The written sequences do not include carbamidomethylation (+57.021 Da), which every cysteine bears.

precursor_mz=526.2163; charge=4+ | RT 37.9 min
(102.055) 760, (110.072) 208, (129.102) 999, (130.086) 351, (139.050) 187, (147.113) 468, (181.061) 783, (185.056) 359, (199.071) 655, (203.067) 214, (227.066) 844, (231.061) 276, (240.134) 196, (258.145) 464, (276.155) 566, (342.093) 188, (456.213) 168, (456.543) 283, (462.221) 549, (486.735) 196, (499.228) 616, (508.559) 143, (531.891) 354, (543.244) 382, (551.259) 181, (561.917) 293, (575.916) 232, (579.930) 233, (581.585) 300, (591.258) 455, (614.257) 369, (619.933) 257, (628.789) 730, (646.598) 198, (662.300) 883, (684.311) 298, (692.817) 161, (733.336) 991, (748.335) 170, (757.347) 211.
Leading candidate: EDDDNEQHEEKAAEGEEK
Confidence: 99%
Formula: C82H124N24O41
Error: +0.2 ppm
Precursor neutral mass: 2100.836 Da
Identified fragments: 102.055 [a1+] | 110.072 [Imm-H] | 129.102 [y1-H2O+] | 130.086 [y1-NH3+] | 147.113 [y1+] | 203.067 [DD-CO internal] | 227.066 [b2-H2O+] | 231.061 [DD internal] | 258.145 [y2-H2O+] | 276.155 [y2+] | 342.093 [b3-H2O+] | 462.221 [y4+] | 486.735 [y9-H2O++] | 543.244 [y14+++] | 551.259 [y10-H2O++] | 581.585 [y15+++] | 591.258 [y5+] | 619.933 [y16+++] | 628.789 [y11++] | 662.300 [y6+] | 684.311 [y12-NH3++] | 692.817 [y12++] | 733.336 [y7+] | 748.335 [y13-H2O++] | 757.347 [y13++]

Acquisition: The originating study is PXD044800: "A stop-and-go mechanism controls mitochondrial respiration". The sample originates from Saccharomyces cerevisiae. The sample: material: mitochondria. The enzyme used for digestion was trypsin. Data were collected on Orbitrap Exploris 480.